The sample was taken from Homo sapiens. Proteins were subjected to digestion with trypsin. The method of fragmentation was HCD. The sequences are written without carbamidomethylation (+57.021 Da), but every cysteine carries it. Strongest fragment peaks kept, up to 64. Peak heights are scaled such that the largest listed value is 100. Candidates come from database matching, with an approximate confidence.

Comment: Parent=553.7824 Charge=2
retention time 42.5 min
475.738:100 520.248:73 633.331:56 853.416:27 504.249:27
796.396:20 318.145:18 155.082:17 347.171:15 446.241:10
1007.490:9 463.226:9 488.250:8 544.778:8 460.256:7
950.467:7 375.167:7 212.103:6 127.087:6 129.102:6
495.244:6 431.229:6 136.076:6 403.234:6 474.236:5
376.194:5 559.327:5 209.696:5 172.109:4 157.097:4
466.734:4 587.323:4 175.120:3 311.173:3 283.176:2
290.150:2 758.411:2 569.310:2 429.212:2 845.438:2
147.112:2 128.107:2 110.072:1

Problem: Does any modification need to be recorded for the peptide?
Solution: No modifications to list.

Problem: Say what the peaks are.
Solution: 175.120 y1 +R, 376.194 y4 +GGS, 463.226 y5 +S, 520.248 y6 +G, 633.331 y7 +L, 796.396 y8 +Y, 853.416 y9 +G, 950.467 y10 +P, 475.738 y10 2+, 1007.490 y11 +G, 504.249 y11 2+, 157.097 b2 +VG, 311.173 b4 +PG, 474.236 b5 +Y, 587.323 b6 +L, 466.734 y10-H2O 2+, 495.244 y11-H2O 2+, 569.310 b6-H2O, 129.102 a2, 283.176 a4, 446.241 a5, 559.327 a6, 544.778 p-H2O 2+, 127.087 GP-CO internal, 155.082 GP internal, 212.103 GPG internal, 318.145 PGY internal, 375.167 GPGY internal, 431.229 PGYL internal, 488.250 PGYLG internal, 136.076 imm. Y

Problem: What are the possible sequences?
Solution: VGPGYLGSGGSR (secure, 99%)

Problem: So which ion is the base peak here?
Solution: m/z 475.738 = y10 2+; the last 10 residues (PGYLGSGGSR), charge 2+.

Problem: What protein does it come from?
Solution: Proto-oncogene tyrosine-protein kinase receptor Ret (RET, P07949), residues 822 to 833.

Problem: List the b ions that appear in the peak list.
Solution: b2, b4, b5 and b6.